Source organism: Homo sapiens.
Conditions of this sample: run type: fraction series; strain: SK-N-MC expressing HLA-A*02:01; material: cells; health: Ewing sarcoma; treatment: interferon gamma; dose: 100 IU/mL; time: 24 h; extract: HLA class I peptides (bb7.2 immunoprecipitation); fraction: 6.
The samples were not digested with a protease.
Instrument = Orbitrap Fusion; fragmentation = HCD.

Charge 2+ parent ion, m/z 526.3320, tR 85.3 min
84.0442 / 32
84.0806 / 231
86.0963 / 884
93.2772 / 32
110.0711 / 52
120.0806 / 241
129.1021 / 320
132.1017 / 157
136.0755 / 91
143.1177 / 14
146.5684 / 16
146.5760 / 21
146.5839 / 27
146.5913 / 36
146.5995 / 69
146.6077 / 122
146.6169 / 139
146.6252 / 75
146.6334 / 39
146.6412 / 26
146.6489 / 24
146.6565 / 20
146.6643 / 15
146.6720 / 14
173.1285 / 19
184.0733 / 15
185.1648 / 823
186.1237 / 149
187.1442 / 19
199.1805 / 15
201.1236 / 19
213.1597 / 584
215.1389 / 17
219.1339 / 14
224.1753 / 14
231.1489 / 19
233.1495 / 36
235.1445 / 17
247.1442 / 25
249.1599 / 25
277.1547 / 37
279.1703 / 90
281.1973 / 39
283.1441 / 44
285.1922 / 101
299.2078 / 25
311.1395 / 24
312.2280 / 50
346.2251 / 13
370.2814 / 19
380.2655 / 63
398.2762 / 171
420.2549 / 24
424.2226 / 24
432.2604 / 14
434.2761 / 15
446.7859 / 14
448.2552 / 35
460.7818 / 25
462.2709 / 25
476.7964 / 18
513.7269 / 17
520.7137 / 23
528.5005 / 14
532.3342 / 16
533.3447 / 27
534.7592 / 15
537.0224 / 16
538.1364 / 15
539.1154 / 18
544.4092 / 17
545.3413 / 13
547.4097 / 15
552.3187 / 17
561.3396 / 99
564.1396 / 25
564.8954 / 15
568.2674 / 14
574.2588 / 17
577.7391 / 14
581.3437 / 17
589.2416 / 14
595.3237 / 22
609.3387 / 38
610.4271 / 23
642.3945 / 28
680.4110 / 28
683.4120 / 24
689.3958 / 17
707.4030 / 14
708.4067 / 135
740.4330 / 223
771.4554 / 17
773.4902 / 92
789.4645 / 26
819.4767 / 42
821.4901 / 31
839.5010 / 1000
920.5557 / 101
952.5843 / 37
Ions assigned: 132.1017 y1 +L, 279.1703 y2 +F, 683.4120 y5 +KIY, 740.4330 y6 +G, 839.5010 y7 +V, 420.2549 y7++, 952.5843 y8 +I, 476.7964 y8++, 213.1597 b2 +VI, 312.2280 b3 +V, 610.4271 b6 +GKI, 773.4902 b7 +Y, 920.5557 b8 +F, 460.7818 b8++, 424.2226 y3-H2O, 185.1648 a2, 186.1237 int GK, 249.1599 int IY-CO, 277.1547 int IY, 283.1441 int YF-CO, 285.1922 int VGK, 299.2078 int GKI, 311.1395 int YF, 398.2762 int IVGK, 462.2709 int GKIY, 552.3187 int KIYF, 84.0806 immonium K-NH3, 86.0963 immonium L/I, 120.0806 immonium F, 136.0755 immonium Y
First choice: VIVGKIYFL
How sure: confident
Chemical formula: C54H86N10O11
Monoisotopic mass: 1050.6478 Da
Precursor error: +1.6 ppm
Intensity explained: 69%
Observed mass: 1050.649 Da
Residues the ladder does not order: K5-I6